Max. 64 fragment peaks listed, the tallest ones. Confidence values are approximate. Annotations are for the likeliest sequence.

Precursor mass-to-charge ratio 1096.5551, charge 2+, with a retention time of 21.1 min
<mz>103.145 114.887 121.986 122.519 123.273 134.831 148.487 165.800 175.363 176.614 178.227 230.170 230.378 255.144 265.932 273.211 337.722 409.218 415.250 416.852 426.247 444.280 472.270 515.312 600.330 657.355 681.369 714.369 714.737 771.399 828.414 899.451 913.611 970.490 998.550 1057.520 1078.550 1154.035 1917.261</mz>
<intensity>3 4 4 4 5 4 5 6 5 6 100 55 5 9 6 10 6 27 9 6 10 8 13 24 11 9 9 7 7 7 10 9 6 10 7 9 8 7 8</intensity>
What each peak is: 230.170 -> cleaved tag; 255.144 -> y2-NH3; 273.211 -> a1; 409.218 -> y4-NH3; 415.250 -> b3; 426.247 -> y4; 472.270 -> b4; 600.330 -> b6; 657.355 -> b7; 681.369 -> y7; 714.369 -> b8; 771.399 -> b9; 828.414 -> b10; 899.451 -> b11; 970.490 -> b12; 1057.520 -> b13; 1078.550 -> y12
Putative peptide: [TMT6plex]-AGGGAGGGGGAASGPAAGTPSAPGPR [99%]
Modifications: a TMT 6/10/11-plex tag on the N-terminus
Elemental formula: C87[13C]4H147N30[15N]O32
Theoretical neutral mass: 2191.0933 Da
Explained intensity: 48%
Source protein: Y box binding protein 2 (Ybx2, D4A3P0)
Protein positions: 40-65
Protein's organism: Rattus norvegicus
Observed mass: 2191.096 Da

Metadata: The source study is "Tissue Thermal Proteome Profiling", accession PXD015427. The sample was taken from Rattus norvegicus. The protease used was trypsin. For these measurements the instrument was Q Exactive and fragmentation was done by HCD.